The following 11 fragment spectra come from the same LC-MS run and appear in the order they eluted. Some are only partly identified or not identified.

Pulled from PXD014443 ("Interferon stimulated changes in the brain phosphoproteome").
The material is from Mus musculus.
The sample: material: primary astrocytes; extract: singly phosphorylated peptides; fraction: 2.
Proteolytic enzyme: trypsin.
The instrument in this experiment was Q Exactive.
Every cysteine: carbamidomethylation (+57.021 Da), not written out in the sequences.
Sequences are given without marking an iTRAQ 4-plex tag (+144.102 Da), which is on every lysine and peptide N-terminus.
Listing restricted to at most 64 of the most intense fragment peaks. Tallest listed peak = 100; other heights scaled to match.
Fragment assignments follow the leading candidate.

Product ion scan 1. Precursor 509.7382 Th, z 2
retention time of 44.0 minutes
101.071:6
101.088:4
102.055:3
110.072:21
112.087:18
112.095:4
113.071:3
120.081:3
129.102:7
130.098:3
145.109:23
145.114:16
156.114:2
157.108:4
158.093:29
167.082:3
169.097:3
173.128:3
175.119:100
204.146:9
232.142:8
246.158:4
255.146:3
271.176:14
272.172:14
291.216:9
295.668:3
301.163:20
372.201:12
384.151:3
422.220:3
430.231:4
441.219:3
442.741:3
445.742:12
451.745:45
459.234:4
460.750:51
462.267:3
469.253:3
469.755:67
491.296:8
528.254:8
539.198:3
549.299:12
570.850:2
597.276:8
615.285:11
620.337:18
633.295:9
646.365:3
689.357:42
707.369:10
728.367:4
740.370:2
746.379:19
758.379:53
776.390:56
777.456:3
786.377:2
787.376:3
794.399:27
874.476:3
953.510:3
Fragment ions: immonium R-NH3 = 112.087 | cleaved tag = 145.109 | y1-H2O = 157.108 | y1-NH3 = 158.093 | y1 = 175.119 | a1 = 204.146 | b1 = 232.142 | y2-NH3 = 271.176 | b2-H3PO4 = 301.163 | b3-H3PO4 = 372.201 | b4-H3PO4 = 459.234 | precursor-H3PO4²⁺ = 460.750 | y4 = 462.267 | b4-H2O = 539.198 | y5 = 549.299 | y6 = 620.337 | b6-H3PO4 = 633.295 | y7-H3PO4 = 689.357 | b7-H3PO4 = 746.379
Peptide: SS[Phospho]ASSSLR
Confidence: strong, 90%
Competing matches: S[Phospho]SASSSLR - very weak, 10%
The peaks do not settle the modification site.
Theoretical neutral mass: 1017.4614 Da
Explained intensity: 46%

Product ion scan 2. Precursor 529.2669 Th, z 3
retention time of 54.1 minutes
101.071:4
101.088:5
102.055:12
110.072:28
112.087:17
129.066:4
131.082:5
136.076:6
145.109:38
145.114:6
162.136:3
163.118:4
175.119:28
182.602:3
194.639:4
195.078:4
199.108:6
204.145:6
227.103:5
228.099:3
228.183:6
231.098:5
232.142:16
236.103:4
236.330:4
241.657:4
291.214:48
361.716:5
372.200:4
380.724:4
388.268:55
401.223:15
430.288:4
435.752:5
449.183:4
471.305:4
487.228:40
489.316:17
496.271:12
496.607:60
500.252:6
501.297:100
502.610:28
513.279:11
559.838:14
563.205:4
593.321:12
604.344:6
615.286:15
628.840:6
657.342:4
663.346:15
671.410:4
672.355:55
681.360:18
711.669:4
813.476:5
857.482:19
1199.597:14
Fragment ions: internal AG-CO = 101.071 | immonium R-NH3 = 112.087 | internal AG = 129.066 | cleaved tag = 145.109 | y2²⁺ = 194.639 | internal TP = 199.108 | a1 = 204.145 | b1 = 232.142 | y1 = 291.214 | b3-H3PO4 = 372.200 | y5²⁺ = 380.724 | y2 = 388.268 | y3-H2O = 471.305 | b4-H3PO4 = 487.228 | y3 = 489.316 | precursor-H3PO4³⁺ = 496.607 | b9-H3PO4²⁺ = 500.252 | y8²⁺ = 501.297 | y10-H3PO4²⁺ = 593.321 | y4 = 604.344 | b6-H3PO4 = 615.286 | y11-H3PO4²⁺ = 628.840
Peptide: SAS[Phospho]DAGIRDTPK
Confidence: very strong, 99%
Competing matches: nothing close
Theoretical neutral mass: 1584.7752 Da
Explained intensity: 56%
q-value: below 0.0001

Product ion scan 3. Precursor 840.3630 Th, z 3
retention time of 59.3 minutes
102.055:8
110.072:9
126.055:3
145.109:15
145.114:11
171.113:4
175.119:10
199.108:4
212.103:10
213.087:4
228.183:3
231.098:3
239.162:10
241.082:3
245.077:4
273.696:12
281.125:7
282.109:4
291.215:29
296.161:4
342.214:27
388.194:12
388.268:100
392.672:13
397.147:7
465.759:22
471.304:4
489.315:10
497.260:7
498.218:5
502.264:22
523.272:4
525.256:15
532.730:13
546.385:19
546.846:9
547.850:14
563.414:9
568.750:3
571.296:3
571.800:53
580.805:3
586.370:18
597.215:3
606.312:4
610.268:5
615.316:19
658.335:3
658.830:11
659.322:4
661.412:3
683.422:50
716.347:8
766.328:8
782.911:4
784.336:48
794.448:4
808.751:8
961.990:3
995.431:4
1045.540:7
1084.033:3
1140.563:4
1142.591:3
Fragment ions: immonium E = 102.055 | immonium H = 110.072 | cleaved tag = 145.109 | internal PT-CO = 171.113 | internal PT = 199.108 | internal PN = 212.103 | internal DP = 213.087 | internal TE = 231.098 | internal ED = 245.077 | y1 = 291.215 | internal PPT = 296.161 | y5²⁺ = 342.214 | b3 = 388.194 | y2 = 388.268 | b7²⁺ = 392.672 | internal HSGD = 397.147 | y3-H2O = 471.304 | y3 = 489.315 | a4 = 497.260 | b9²⁺ = 498.218 | b4 = 525.256 | b10-H3PO4²⁺ = 532.730 | y4 = 586.370 | y5 = 683.422 | b7-H2O = 766.328 | b7 = 784.336 | y6-H2O = 794.448 | b9 = 995.431
Peptide: DGAHSGDPNS[Phospho]ATEEDEPPTPK
Confidence: strong, 95%
Competing matches: nothing close
Theoretical neutral mass: 2518.0741 Da
Explained intensity: 58%
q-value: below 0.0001

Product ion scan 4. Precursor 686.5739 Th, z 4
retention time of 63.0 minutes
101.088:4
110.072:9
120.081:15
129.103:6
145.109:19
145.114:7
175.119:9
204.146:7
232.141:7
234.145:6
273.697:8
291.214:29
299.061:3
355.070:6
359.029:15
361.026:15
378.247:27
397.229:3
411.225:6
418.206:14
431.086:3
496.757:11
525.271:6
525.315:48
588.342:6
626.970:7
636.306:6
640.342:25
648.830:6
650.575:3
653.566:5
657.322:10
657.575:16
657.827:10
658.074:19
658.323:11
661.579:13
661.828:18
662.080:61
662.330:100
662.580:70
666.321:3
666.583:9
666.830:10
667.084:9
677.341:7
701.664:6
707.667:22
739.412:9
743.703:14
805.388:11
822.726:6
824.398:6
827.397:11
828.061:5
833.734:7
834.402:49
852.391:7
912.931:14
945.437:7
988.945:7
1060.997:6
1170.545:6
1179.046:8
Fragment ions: immonium F = 120.081 | cleaved tag = 145.109 | a1 = 204.146 | b1 = 232.141 | y1 = 291.214 | y2 = 378.247 | b5²⁺ = 411.225 | b3 = 418.206 | b7²⁺ = 496.757 | b8²⁺ = 525.271 | y3 = 525.315 | y4 = 640.342 | precursor-H3PO4⁴⁺ = 662.080 | precursor-H3PO4⁴⁺ 13C = 662.330 | precursor-H3PO4⁴⁺ 13C2 = 662.580 | y5 = 739.412 | y15-H3PO4²⁺ = 827.397 | y17-H3PO4²⁺ = 912.931 | b19-H3PO4²⁺ = 1060.997
Peptide: SGEMKGNGSGGS[Phospho]RENSTVDFSK
Confidence: very weak, 25%
Competing matches: SGEMKGNGSGGSRENS[Phospho]TVDFSK - very weak, 25%; SGEMKGNGS[Phospho]GGSRENSTVDFSK - very weak, 25%; SGEMKGNGSGGSRENST[Phospho]VDFSK - very weak, 10%
The peaks do not settle the modification site.

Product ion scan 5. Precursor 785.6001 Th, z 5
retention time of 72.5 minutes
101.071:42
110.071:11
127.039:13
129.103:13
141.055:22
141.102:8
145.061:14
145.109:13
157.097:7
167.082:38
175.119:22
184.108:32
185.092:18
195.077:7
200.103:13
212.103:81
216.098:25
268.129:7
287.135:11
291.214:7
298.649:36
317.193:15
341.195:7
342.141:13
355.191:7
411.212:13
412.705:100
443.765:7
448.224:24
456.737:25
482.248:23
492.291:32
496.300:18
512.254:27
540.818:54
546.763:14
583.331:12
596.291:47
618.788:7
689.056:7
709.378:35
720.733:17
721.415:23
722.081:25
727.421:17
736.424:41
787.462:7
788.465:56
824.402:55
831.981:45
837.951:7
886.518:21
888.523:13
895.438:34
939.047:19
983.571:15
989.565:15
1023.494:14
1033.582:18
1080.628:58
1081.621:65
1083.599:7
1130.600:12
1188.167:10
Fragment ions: immonium Q = 101.071 | immonium H = 110.071 | internal SG = 145.061 | cleaved tag = 145.109 | internal PS-CO = 157.097 | internal PS-H2O = 167.082 | y1 = 175.119 | internal PN-CO = 184.108 | internal PS = 185.092 | internal AQ = 200.103 | internal PN = 212.103 | internal QS = 216.098 | internal AQS = 287.135 | b4²⁺ = 298.649 | y3 = 317.193 | b5²⁺ = 355.191 | b2 = 411.212 | b6²⁺ = 412.705 | y7²⁺ = 443.765 | b7²⁺ = 448.224 | b3 = 482.248 | y8²⁺ = 492.291 | b8²⁺ = 512.254 | y9²⁺ = 540.818 | b9-H2O²⁺ = 546.763 | b4 = 596.291 | b11-H2O²⁺ = 618.788 | b5 = 709.378 | y13-H3PO4²⁺ = 788.465 | b6 = 824.402 | y14-H3PO4²⁺ = 831.981 | y7 = 886.518 | y15-H3PO4²⁺ = 888.523 | b7 = 895.438 | y16-H3PO4²⁺ = 939.047 | y8 = 983.571 | y17-H3PO4²⁺ = 989.565 | b8 = 1023.494 | y9 = 1080.628 | y19-H3PO4²⁺ = 1081.621 | y19²⁺ = 1130.600
Peptide: EHANIDAQSGSQAPNPSTTISPGKS[Phospho]PPPAKEAAR
Confidence: very strong, 98%
Competing matches: nothing close
Theoretical neutral mass: 3922.9540 Da
Explained intensity: 78%

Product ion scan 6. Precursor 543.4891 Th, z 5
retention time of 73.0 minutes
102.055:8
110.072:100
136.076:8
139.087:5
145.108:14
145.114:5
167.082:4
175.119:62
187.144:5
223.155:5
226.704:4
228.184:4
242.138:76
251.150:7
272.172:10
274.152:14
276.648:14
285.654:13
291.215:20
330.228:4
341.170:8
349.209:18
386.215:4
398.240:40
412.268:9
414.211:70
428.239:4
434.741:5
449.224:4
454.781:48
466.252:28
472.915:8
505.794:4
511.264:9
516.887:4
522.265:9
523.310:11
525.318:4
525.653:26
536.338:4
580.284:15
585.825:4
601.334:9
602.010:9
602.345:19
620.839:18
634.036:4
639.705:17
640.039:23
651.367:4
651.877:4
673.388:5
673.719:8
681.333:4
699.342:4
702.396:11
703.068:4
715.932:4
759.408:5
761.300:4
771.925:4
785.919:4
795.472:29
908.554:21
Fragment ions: immonium E = 102.055 | immonium H = 110.072 | cleaved tag = 145.108 | y1 = 175.119 | internal LH-CO = 223.155 | internal LH = 251.150 | b1 = 274.152 | internal GK = 330.228 | y8³⁺ = 349.209 | y6²⁺ = 398.240 | b3-H3PO4 = 414.211 | y4-NH3 = 449.224 | y7²⁺ = 454.781 | y4 = 466.252 | b4-H3PO4 = 511.264 | y8²⁺ = 523.310 | y12³⁺ = 525.653 | y14³⁺ = 602.010 | y15³⁺ = 639.705 | y15³⁺ 13C = 640.039 | y11²⁺ = 651.877 | y16³⁺ = 673.388 | y16³⁺ 13C = 673.719 | b6-H3PO4 = 699.342 | y17³⁺ = 702.396 | b13-H3PO4²⁺ = 785.919 | y6 = 795.472 | y7 = 908.554
Peptide: EAS[Phospho]PSTLNDKSGLHLGKPGHR
Confidence: strong, 95%
Competing matches: nothing close
Theoretical neutral mass: 2712.4074 Da
Explained intensity: 65%
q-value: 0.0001

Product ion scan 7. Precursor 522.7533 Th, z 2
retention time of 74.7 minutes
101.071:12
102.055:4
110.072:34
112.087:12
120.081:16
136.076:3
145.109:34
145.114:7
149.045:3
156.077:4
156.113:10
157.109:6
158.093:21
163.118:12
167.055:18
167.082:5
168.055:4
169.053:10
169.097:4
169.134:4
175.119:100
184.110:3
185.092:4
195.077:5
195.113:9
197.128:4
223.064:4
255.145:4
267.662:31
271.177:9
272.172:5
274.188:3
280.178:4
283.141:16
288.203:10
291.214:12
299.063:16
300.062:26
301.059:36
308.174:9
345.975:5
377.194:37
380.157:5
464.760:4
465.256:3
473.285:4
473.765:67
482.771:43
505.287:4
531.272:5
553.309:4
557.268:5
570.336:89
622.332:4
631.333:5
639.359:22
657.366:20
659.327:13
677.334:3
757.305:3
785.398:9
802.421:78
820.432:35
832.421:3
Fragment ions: immonium Q = 101.071 | immonium R-NH3 = 112.087 | immonium Y = 136.076 | cleaved tag = 145.109 | y1-H2O = 157.109 | y1-NH3 = 158.093 | y1 = 175.119 | y2-NH3 = 271.177 | a1 = 280.178 | internal PGQ = 283.141 | y2 = 288.203 | b1 = 308.174 | b2-H3PO4 = 377.194 | y4 = 473.285 | precursor-H3PO4²⁺ = 473.765 | b4-H3PO4 = 531.272 | y5-NH3 = 553.309 | y5 = 570.336 | y6-H3PO4 = 639.359 | b5-H3PO4 = 659.327 | b5 = 757.305
Peptide: YS[Phospho]PGQLR
Confidence: very strong, 99%
Competing matches: nothing close
Theoretical neutral mass: 1043.4923 Da
Explained intensity: 48%
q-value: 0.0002

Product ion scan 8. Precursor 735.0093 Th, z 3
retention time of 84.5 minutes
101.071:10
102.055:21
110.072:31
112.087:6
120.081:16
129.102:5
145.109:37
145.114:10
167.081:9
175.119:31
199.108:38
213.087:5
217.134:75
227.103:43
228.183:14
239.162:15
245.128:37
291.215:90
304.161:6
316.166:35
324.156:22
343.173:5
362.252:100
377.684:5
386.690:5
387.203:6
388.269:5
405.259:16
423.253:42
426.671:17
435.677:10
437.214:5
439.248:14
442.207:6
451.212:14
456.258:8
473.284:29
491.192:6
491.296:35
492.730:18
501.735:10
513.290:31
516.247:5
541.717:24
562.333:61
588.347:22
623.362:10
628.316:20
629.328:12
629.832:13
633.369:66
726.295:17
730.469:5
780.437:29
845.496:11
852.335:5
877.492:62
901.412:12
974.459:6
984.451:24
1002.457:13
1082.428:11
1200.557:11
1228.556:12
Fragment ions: immonium E = 102.055 | immonium R-NH3 = 112.087 | immonium F = 120.081 | cleaved tag = 145.109 | internal TP = 199.108 | internal PF-CO = 217.134 | internal PE = 227.103 | internal PF = 245.128 | y1 = 291.215 | internal PFA = 316.166 | internal PEP = 324.156 | b5-H3PO4²⁺ = 343.173 | y2 = 362.252 | b6-H3PO4²⁺ = 386.690 | internal PFAA = 387.203 | b6-H2O²⁺ = 426.671 | b6²⁺ = 435.677 | y7²⁺ = 439.248 | b7-H3PO4²⁺ = 451.212 | y3-H2O = 473.284 | b7-H2O²⁺ = 491.192 | y3 = 491.296 | b8-H3PO4²⁺ = 501.735 | b3-H3PO4 = 513.290 | internal PFAAE = 516.247 | b8-H2O²⁺ = 541.717 | y4 = 562.333 | b4-H3PO4 = 628.316 | y5 = 633.369 | b4 = 726.295 | y6 = 780.437 | b6-H2O = 852.335 | y7 = 877.492 | b7-H3PO4 = 901.412 | b8-H3PO4 = 1002.457 | b8-H2O = 1082.428 | b10-H3PO4 = 1228.556
Peptide: RET[Phospho]DGSETPEPFAAEAK
Confidence: very strong, 98%
Competing matches: nothing close
Theoretical neutral mass: 2202.0085 Da
Explained intensity: 75%
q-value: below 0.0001

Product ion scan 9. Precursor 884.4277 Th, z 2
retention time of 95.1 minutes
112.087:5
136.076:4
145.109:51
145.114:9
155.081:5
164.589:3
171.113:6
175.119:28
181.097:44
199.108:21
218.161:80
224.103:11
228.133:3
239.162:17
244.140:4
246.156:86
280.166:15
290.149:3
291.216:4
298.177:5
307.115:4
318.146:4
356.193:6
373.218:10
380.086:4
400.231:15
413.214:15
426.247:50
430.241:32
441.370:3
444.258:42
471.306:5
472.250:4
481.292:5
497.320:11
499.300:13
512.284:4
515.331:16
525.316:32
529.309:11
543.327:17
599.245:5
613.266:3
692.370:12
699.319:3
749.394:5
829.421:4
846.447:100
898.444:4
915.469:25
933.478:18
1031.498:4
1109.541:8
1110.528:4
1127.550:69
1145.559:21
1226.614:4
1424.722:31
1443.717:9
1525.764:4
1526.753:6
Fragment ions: immonium R-NH3 = 112.087 | immonium Y = 136.076 | cleaved tag = 145.109 | internal PG = 155.081 | internal PT-CO = 171.113 | y1 = 175.119 | internal PT-H2O = 181.097 | internal PT = 199.108 | a1 = 218.161 | b1 = 246.156 | internal PTV-H2O = 280.166 | internal PTV = 298.177 | internal PGY = 318.146 | y3-NH3 = 356.193 | y3 = 373.218 | internal PDS[Phospho] = 380.086 | y4-NH3 = 413.214 | b3-H2O = 426.247 | y4 = 430.241 | b3 = 444.258 | y5-NH3 = 512.284 | a4 = 515.331 | b4-H2O = 525.316 | y5 = 529.309 | b4 = 543.327 | y11²⁺ = 613.266 | y6 = 692.370 | y7 = 749.394 | y8-NH3 = 829.421 | y8 = 846.447 | y9-H3PO4 = 915.469 | y11-H3PO4 = 1127.550 | y12-H3PO4 = 1226.614 | y14-H3PO4 = 1424.722
Peptide: TPTVPDS[Phospho]PGYVGPTR
Confidence: very strong, 99%
Competing matches: nothing close
Theoretical neutral mass: 1766.8362 Da
Explained intensity: 81%

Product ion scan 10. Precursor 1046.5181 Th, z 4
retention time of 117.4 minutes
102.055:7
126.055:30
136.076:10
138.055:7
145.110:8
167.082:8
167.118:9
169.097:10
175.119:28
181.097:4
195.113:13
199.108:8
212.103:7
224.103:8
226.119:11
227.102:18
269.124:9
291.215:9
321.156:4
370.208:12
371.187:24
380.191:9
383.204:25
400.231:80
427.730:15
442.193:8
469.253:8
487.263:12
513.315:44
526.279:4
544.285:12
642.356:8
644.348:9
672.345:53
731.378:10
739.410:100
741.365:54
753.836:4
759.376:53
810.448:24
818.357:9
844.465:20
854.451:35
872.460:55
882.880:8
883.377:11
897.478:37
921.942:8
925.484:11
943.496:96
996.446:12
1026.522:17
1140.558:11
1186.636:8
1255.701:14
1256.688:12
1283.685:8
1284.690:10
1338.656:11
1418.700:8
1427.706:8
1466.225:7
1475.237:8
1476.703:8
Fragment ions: immonium E = 102.055 | immonium Y = 136.076 | cleaved tag = 145.110 | internal PP-CO = 167.118 | internal AP = 169.097 | y1 = 175.119 | internal PT-H2O = 181.097 | internal PP = 195.113 | internal PT = 199.108 | internal PN = 212.103 | internal QP = 226.119 | internal PE = 227.102 | internal PNG = 269.124 | y6²⁺ = 370.208 | internal QPPG = 380.191 | y3-NH3 = 383.204 | b3 = 400.231 | internal PTNE = 442.193 | b4-H2O = 469.253 | b4 = 487.263 | y4 = 513.315 | b5-H2O = 526.279 | b5 = 544.285 | y5 = 642.356 | a6 = 644.348 | b6 = 672.345 | a7 = 731.378 | y6 = 739.410 | b7-H2O = 741.365 | b7 = 759.376 | y7 = 810.448 | a8 = 844.465 | b8-H2O = 854.451 | b8 = 872.460 | y8 = 897.478 | b9-H2O = 925.484 | b9 = 943.496 | y9 = 1026.522 | y10 = 1140.558 | y12 = 1338.656
Peptide: TGPSGQSLAPPPPPYRQPPGVPNGPSS[Phospho]PTNESAPELPQR
Confidence: moderate, 65%
Competing matches: TGPSGQSLAPPPPPYRQPPGVPNGPS[Phospho]SPTNESAPELPQR - very weak, 15%; TGPSGQSLAPPPPPY[Phospho]RQPPGVPNGPSSPTNESAPELPQR - very weak, 10%
The peaks do not settle the modification site.

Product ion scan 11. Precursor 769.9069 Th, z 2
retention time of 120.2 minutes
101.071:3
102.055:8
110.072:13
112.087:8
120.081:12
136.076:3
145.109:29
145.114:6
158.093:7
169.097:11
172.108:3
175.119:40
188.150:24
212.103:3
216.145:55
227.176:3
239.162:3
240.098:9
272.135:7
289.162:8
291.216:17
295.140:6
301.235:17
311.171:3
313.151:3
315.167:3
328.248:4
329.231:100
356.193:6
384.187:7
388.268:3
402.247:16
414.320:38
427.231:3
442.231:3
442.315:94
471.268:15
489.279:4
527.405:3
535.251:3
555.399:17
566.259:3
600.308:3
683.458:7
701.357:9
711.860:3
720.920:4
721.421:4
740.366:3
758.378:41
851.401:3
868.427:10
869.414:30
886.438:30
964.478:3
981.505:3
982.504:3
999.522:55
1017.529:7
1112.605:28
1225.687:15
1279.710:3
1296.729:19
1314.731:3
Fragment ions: immonium Q = 101.071 | immonium E = 102.055 | immonium R-NH3 = 112.087 | cleaved tag = 145.109 | y1-NH3 = 158.093 | y1 = 175.119 | a1 = 188.150 | b1 = 216.145 | internal LL = 227.176 | y2-NH3 = 272.135 | y2 = 289.162 | a2 = 301.235 | b2 = 329.231 | y3 = 402.247 | a3 = 414.320 | b3 = 442.315 | y4-H3PO4 = 471.268 | a4 = 527.405 | b4 = 555.399 | y5-H3PO4 = 600.308 | b5 = 683.458 | y6-H3PO4 = 701.357 | precursor-H3PO4²⁺ = 720.920 | precursor-H3PO4²⁺ 13C = 721.421 | y7-H3PO4 = 758.378 | y8-H3PO4 = 886.438 | y9-H3PO4 = 999.522 | y10-H3PO4 = 1112.605 | y11-H3PO4 = 1225.687
Peptide: ALLLQGTES[Phospho]LNR
Confidence: moderate, 65%
Competing matches: ALLLQGT[Phospho]ESLNR - very weak, 35%
The peaks do not settle the modification site.